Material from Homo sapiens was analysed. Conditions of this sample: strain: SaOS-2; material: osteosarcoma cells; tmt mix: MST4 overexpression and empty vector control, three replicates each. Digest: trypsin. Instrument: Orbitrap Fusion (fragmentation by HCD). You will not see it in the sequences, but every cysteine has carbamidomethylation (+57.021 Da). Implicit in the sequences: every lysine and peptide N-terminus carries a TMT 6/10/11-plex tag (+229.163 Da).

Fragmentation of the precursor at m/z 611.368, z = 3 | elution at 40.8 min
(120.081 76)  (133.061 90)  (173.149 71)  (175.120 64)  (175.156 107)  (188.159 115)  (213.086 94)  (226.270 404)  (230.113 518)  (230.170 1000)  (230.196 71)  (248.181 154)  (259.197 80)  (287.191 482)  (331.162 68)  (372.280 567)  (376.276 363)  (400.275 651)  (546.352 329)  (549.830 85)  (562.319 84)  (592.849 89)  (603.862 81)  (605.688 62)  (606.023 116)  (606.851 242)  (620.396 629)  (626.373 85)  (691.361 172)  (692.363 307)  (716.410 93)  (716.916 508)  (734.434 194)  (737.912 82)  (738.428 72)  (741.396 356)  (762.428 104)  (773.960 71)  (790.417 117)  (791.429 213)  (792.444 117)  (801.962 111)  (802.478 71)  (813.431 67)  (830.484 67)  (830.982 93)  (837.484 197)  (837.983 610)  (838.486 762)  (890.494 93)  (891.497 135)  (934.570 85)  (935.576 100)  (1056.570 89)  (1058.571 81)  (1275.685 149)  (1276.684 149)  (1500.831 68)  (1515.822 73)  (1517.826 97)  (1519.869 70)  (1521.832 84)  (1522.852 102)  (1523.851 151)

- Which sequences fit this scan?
  * GIPEDKNPFK (firm, 99%)

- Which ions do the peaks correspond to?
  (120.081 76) [F immonium]  (133.061 90) [n/a]  (173.149 71) [n/a]  (175.120 64) [n/a]  (175.156 107) [n/a]  (188.159 115) [n/a]  (213.086 94) [n/a]  (226.270 404) [n/a]  (230.113 518) [n/a]  (230.170 1000) [whole tag]  (230.196 71) [n/a]  (248.181 154) [n/a]  (259.197 80) [a1]  (287.191 482) [b1]  (331.162 68) [n/a]  (372.280 567) [a2]  (376.276 363) [y1]  (400.275 651) [b2]  (546.352 329) [y5(2+)]  (549.830 85) [b6(2+)]  (562.319 84) [n/a]  (592.849 89) [n/a]  (603.862 81) [y6(2+)]  (605.688 62) [p-NH3(3+)]  (606.023 116) [p-NH3(3+) M+1]  (606.851 242) [b7(2+)]  (620.396 629) [y3]  (626.373 85) [b4]  (691.361 172) [n/a]  (692.363 307) [n/a]  (716.410 93) [n/a]  (716.916 508) [y8(2+)]  (734.434 194) [y4]  (737.912 82) [n/a]  (738.428 72) [n/a]  (741.396 356) [b5]  (762.428 104) [n/a]  (773.960 71) [n/a]  (790.417 117) [n/a]  (791.429 213) [n/a]  (792.444 117) [n/a]  (801.962 111) [n/a]  (802.478 71) [n/a]  (813.431 67) [PEDKN internal]  (830.484 67) [n/a]  (830.982 93) [n/a]  (837.484 197) [n/a]  (837.983 610) [n/a]  (838.486 762) [n/a]  (890.494 93) [n/a]  (891.497 135) [n/a]  (934.570 85) [n/a]  (935.576 100) [n/a]  (1056.570 89) [n/a]  (1058.571 81) [n/a]  (1275.685 149) [n/a]  (1276.684 149) [n/a]  (1500.831 68) [n/a]  (1515.822 73) [n/a]  (1517.826 97) [n/a]  (1519.869 70) [n/a]  (1521.832 84) [n/a]  (1522.852 102) [n/a]  (1523.851 151) [n/a]

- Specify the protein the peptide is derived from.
  Guanine nucleotide-binding protein G(I)/G(S)/G(O) subunit gamma-11 (GNG11, P61952), residues 56 to 65; the same sequence is also encoded elsewhere (other genes: 2).

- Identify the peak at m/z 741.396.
  For m/z 741.396, the assignment is b5: the first 5 residues (GIPED), charge 1+.